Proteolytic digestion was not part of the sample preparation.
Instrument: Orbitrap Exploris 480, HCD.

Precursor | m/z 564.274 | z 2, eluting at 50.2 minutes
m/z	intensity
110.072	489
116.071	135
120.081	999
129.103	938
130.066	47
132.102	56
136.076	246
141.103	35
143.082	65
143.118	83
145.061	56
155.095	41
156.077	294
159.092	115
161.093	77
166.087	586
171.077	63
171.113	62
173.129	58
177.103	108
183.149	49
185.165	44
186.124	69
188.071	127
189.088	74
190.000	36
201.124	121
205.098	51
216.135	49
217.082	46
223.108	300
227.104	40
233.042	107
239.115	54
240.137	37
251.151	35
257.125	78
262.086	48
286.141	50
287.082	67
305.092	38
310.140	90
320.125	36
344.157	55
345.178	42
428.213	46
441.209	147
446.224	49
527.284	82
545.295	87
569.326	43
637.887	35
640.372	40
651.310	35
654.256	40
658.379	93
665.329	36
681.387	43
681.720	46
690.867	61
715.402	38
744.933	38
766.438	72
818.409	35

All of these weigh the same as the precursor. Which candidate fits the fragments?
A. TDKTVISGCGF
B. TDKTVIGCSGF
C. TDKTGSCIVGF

(B)

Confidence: 0.99
Interpreted peaks: 120.08 imm F, 166.09 y1, 223.11 y2, 658.38 b6, 310.14 y3, 545.30 b5, 527.28 b5-H2O, 189.09 a2, 205.10 y2-H2O, 446.22 b4, 217.08 b2, 428.21 b4-H2O, 345.18 b3, 640.37 b6-H2O, 715.40 b7, 305.09 internal GCSG, 818.41 b8